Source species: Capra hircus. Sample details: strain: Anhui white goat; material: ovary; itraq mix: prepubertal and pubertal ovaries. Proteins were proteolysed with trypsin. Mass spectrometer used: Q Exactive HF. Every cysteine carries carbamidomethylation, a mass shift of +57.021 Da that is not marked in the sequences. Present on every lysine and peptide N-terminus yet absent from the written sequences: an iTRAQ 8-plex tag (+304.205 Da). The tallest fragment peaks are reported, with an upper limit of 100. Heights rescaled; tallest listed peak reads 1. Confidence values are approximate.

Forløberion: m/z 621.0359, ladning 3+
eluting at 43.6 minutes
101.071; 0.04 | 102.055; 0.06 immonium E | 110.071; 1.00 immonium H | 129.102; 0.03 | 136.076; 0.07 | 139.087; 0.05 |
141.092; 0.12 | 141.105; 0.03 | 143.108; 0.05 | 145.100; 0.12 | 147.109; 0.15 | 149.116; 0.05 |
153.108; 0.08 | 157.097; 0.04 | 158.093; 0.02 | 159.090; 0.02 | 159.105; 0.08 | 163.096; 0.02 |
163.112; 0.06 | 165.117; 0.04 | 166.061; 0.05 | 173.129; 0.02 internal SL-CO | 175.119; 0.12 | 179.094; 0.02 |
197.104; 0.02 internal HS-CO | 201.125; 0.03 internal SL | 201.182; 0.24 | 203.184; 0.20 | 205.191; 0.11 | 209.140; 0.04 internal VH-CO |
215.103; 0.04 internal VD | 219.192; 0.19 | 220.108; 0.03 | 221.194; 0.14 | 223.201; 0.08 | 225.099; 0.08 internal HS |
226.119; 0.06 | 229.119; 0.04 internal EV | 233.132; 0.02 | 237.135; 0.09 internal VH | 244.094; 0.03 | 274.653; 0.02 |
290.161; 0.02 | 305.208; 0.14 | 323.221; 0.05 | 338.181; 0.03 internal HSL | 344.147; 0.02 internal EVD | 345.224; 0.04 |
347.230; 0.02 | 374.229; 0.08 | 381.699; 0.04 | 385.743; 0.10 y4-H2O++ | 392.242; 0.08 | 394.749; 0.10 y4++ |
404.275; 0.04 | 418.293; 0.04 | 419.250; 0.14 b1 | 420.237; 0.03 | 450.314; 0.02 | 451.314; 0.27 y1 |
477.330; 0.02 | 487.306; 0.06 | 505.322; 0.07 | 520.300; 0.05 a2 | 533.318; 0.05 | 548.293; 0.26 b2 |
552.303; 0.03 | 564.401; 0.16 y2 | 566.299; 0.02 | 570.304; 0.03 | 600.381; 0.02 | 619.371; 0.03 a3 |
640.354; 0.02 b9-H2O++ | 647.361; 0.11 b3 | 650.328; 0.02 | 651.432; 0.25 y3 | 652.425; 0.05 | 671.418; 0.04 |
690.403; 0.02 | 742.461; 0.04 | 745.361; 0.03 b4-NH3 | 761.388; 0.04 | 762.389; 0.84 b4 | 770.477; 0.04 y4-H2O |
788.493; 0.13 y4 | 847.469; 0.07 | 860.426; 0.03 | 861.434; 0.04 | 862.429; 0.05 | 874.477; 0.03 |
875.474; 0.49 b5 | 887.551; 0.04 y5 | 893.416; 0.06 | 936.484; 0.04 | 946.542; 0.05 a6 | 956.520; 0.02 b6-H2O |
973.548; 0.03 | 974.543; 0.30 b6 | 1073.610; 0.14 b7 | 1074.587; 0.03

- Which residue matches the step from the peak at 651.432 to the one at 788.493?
  The match is histidine (H): gap 137.061, residue mass 137.059.

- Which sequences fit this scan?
  NEVDLVVHSLK, 99%

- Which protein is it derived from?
  hydroxymethylbilane synthase (HMBS, A0A452EFN8), residues 88 to 98 (shared; other genes: 3).

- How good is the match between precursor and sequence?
  The theoretical value, m/z 621.0383, yields a relative error of -3.8 ppm.